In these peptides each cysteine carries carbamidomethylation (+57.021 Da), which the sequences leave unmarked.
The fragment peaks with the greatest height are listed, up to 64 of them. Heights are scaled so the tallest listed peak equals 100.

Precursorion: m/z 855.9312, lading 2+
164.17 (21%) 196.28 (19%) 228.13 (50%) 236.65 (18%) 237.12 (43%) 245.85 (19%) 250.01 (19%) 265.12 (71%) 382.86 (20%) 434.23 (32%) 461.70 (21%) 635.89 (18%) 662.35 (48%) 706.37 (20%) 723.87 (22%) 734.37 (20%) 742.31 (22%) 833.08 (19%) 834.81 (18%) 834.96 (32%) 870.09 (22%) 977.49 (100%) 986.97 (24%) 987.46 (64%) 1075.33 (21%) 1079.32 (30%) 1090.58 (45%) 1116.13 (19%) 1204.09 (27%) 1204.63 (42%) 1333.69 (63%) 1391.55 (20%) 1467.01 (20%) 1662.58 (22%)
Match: TYIENLSK[Succinyl]DIATSR
Assignment confidence: 0.99
Elemental formula: C73H119N19O28; Calculated monoisotopic mass: 1709.8472 Da; Precursor mass error: +0.4 ppm; Matched intensity: 50%; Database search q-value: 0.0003; Species: Saccharomyces cerevisiae; Precursor neutral mass: 1709.848 Da; Residues whose order the peaks leave open: T1-Y2, S7-K8, D9-I10, A11-R14
Annotated peaks: internal NL at 228.13; a2 at 237.12; b2 at 265.12; y4 at 434.23; y6 at 662.35; y12++ at 723.87; b6 at 734.37; y8 at 977.49; y9 at 1090.58; y10 at 1204.63; y11 at 1333.69

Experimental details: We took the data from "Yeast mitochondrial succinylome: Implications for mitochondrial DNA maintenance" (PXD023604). Biological source: Saccharomyces cerevisiae. Sample conditions: material: mitochondria (mitoplasts); genotype: wild type; extract: anti-succinyllysine enrichment. Peptides were produced with trypsin as the protease. Instrument: LTQ Orbitrap Elite (fragmentation by HCD).